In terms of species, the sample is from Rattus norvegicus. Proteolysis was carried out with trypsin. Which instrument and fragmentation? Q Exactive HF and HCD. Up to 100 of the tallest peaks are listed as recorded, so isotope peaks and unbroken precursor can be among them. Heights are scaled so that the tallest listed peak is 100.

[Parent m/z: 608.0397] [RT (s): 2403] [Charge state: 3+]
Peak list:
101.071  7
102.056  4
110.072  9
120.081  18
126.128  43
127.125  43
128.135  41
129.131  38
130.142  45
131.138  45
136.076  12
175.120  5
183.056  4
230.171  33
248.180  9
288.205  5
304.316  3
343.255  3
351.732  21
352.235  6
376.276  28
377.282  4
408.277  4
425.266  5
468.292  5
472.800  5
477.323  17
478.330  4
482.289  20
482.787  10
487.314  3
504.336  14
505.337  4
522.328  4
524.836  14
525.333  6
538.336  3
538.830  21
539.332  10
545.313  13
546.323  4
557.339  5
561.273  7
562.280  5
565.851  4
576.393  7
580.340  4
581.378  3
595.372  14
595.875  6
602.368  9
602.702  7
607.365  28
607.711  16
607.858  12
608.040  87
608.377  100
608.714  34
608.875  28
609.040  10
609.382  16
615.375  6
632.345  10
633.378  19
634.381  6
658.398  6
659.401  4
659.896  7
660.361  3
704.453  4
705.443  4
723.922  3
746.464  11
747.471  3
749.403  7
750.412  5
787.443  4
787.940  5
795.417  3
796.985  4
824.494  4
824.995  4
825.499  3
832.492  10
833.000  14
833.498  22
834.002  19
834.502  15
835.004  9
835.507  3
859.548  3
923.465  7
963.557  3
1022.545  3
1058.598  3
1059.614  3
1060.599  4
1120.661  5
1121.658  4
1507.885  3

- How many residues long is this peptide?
  Peptide length = 9 residues.

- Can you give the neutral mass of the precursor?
  By the relation M = (m/z − 1.00728) × 3, M is 1821.097 Da.

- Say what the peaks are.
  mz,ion
376.28,y1
504.34,y2
633.38,y3
746.46,y4
859.55,y5
1120.66,y7
351.73,b2++
425.27,b3++
482.29,b4++
538.83,b5++
595.37,b6++
659.90,b7++
723.92,b8++
487.31,y2-NH3
615.38,y3-H2O
832.49,b3-NH3
602.37,precursor-NH3+++
608.04,precursor+++
101.07,Q immonium
102.06,E immonium
120.08,F immonium
230.17,intact tag
126.13,reporter ion
127.13,reporter ion
128.14,reporter ion
129.13,reporter ion
130.14,reporter ion
131.14,reporter ion
352.24,b2++ M+1
377.28,y1 M+1
482.79,b4++ M+1
505.34,y2 M+1
539.33,b5++ M+1
595.88,b6++ M+1
602.70,precursor-NH3+++ M+1
608.38,precursor+++ M+1
608.71,precursor+++ M+2
634.38,y3 M+1
747.47,y4 M+1
1121.66,y7 M+1

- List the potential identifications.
  (+229.16)-K(+229.16)DFNLLEQK(+229.16) (confidence 0.99)
Apparently also in the isolation window: (+229.16)-LSSDYQVVQVTK(+229.16) (3+), giving y2 477.32, y3 576.39, b4 632.35, y4 704.45, b6 923.47, b7 1022.55